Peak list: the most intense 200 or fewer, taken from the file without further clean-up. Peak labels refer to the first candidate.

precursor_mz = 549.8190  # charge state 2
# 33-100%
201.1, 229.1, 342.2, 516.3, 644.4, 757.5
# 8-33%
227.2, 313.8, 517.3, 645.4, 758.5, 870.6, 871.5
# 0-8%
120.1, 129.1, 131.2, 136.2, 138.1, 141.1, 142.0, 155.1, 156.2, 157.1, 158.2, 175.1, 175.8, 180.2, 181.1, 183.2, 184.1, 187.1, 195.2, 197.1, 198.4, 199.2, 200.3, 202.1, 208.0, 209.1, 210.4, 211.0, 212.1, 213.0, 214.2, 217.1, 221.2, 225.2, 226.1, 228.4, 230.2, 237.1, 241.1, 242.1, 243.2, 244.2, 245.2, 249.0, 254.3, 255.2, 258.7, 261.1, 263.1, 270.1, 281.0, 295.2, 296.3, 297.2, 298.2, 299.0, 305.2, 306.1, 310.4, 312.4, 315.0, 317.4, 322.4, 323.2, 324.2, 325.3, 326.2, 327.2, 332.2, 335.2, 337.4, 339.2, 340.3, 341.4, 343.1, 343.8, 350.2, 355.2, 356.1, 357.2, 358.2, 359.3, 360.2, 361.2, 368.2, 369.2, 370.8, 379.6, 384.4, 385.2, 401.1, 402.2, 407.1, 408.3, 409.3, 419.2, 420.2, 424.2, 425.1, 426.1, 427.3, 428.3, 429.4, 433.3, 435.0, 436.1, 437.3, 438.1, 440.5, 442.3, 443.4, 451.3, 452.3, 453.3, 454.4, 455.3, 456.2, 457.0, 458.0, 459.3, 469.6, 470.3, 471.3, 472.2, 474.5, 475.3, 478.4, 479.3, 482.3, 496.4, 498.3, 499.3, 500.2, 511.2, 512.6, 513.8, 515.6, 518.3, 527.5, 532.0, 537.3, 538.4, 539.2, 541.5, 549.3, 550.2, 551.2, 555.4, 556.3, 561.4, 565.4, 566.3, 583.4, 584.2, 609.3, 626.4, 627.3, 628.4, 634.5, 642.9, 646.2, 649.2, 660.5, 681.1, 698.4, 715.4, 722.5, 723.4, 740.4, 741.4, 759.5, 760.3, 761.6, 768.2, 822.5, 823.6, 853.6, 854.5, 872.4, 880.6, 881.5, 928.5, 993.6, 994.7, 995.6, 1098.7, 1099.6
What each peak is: {"175.1": "y1", "322.4": "y2", "419.2": "y3", "516.3": "y4", "258.7": "y4++", "644.4": "y5", "757.5": "y6", "870.6": "y7", "229.1": "b2", "342.2": "b3", "455.3": "b4", "498.3": "y4-H2O", "499.3": "y4-NH3", "626.4": "y5-H2O", "627.3": "y5-NH3", "201.1": "a2", "420.2": "y3 M+1", "500.2": "y4-NH3 M+1", "517.3": "y4 M+1", "628.4": "y5-NH3 M+1", "645.4": "y5 M+1", "758.5": "y6 M+1", "871.5": "y7 M+1"}
Candidate: N(deam)LILQPPFR
Confidence: 98%
Mods: deamidation on N1 | Molecular formula: C52H83N13O13 | Calculated mass: 1097.6233 Da | Intensity explained: 78% | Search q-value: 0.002 | From protein: Transcription activator effector binding (Ccel_3263, B8I0Z6) | Residues: 114-122 | Taxon: Ruminiclostridium cellulolyticum | Residues whose order the peaks leave open: N1-L2

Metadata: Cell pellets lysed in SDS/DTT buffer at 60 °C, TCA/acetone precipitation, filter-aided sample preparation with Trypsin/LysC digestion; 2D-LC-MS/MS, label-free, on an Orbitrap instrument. Experimental condition: organism: Ruminiclostridium cellulolyticum + Desulfovibrio vulgaris + Methanospirillum hungatei + Methanosaeta concilii; strain: H10 + Hildenborough + JF-1 + GP6; material: cells (quad-culture cell pellet); medium: modified VM medium with 10 g/L cellulose. Proteins were digested with trypsin. Which instrument and fragmentation? LTQ Orbitrap Elite and HCD. Low-resolution MS/MS; allow 0.5 m/z on fragment masses.